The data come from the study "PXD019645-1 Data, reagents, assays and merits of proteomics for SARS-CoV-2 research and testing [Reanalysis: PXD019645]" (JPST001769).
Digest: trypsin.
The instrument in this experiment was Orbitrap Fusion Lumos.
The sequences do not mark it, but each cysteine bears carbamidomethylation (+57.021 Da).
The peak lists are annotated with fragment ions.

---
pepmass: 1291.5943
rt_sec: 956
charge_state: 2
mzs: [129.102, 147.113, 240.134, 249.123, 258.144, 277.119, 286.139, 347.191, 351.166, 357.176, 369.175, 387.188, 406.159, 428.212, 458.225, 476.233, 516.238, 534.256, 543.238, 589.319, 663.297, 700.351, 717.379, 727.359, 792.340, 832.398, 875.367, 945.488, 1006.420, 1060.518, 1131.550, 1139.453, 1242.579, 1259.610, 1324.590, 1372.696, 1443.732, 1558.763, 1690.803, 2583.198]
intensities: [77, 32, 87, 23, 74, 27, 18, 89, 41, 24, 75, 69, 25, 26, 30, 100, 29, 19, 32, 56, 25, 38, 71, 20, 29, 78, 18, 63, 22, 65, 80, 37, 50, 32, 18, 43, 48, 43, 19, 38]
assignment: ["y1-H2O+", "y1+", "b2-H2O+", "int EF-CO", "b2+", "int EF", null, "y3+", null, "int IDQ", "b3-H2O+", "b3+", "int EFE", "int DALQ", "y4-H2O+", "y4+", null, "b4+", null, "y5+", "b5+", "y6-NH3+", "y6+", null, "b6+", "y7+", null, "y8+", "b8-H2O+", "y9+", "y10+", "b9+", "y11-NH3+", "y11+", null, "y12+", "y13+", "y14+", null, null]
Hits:
1) EKEFEETMDALQADIDQLEAEK | 99%
Elemental formula: C109H172N26O44S; Calculated mass: 2581.1741 Da; Precursor error: -0.0 ppm; Share of listed intensity explained: 87%; Cleavages seen: 18 of 21; Precursor neutral mass: 2581.174 Da; Stretches of unproven order: E1-K2, T7-M8, A20-E21